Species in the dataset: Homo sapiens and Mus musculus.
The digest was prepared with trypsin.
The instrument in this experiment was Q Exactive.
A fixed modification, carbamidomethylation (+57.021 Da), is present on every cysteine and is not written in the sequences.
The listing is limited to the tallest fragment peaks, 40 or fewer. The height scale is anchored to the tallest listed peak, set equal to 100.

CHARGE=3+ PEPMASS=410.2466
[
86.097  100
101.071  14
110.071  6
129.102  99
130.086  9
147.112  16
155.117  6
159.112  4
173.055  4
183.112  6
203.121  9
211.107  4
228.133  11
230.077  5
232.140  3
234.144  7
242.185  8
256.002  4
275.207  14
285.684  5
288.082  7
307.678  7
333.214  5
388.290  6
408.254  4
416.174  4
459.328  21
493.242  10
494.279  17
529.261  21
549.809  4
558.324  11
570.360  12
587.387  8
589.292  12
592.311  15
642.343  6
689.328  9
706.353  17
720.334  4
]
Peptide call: LKGDDLQAIKK
P(correct): 0.99
Modifications: none | Molecular formula: C54H97N15O17 | Monoisotopic mass: 1227.7187 Da | Precursor error: -0.6 ppm | Share of listed intensity explained: 73% | Backbone bonds with an ion: 9 of 10 | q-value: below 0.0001 | Stretches of unproven order: G3-D4
Fragment ions:
[
86.097  100 imm L/I
101.071  14 imm Q
110.071  6 ?
129.102  99 y1-H2O
130.086  9 y1-NH3
147.112  16 y1
155.117  6 ?
159.112  4 ?
173.055  4 internal-GD
183.112  6 ?
203.121  9 ?
211.107  4 ?
228.133  11 ?
230.077  5 ?
232.140  3 ?
234.144  7 ?
242.185  8 b2
256.002  4 ?
275.207  14 y2
285.684  5 y5-NH3^2
288.082  7 internal-GDD
307.678  7 ?
333.214  5 ?
388.290  6 y3
408.254  4 y7^2
416.174  4 internal-KGDD
459.328  21 y4
493.242  10 ?
494.279  17 y9^2
529.261  21 b5
549.809  4 y10-NH3^2
558.324  11 y10^2
570.360  12 y5-NH3
587.387  8 y5
589.292  12 ?
592.311  15 ?
642.343  6 b6
689.328  9 ?
706.353  17 ?
720.334  4 ?
]